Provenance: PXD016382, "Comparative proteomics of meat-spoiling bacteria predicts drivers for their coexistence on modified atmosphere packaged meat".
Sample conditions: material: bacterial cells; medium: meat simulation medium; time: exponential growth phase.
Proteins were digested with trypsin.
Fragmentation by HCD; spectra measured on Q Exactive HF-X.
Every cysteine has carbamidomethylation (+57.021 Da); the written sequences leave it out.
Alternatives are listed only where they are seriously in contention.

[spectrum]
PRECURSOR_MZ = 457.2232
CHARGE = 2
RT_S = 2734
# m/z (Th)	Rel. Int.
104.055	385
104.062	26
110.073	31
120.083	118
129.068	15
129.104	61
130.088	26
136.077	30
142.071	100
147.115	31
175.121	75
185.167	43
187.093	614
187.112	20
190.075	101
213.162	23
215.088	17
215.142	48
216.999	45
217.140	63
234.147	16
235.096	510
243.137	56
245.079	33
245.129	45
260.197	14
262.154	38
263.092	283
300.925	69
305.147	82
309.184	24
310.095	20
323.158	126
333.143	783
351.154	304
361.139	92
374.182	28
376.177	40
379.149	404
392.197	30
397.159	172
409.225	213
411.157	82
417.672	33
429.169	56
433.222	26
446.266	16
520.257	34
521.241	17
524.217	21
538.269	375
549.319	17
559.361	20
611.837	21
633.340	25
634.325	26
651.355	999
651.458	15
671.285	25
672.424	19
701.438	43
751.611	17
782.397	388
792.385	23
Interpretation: MMLEFSR
Conf.: 0.99
PTMs: none
Calculated monoisotopic mass: 912.4197 Da
Assignments: [(175.121, "y1"), (262.154, "y2"), (409.225, "y3"), (538.269, "y4"), (651.355, "y5"), (782.397, "y6"), (263.092, "b2"), (376.177, "b3"), (245.129, "y2-NH3"), (392.197, "y3-NH3"), (520.257, "y4-H2O"), (521.241, "y4-NH3"), (633.340, "y5-H2O"), (634.325, "y5-NH3"), (245.079, "b2-H2O"), (235.096, "a2"), (215.142, "int(LE-CO)"), (243.137, "int(LE)"), (374.182, "int(MLE)"), (104.055, "imm. M"), (120.083, "imm. F")]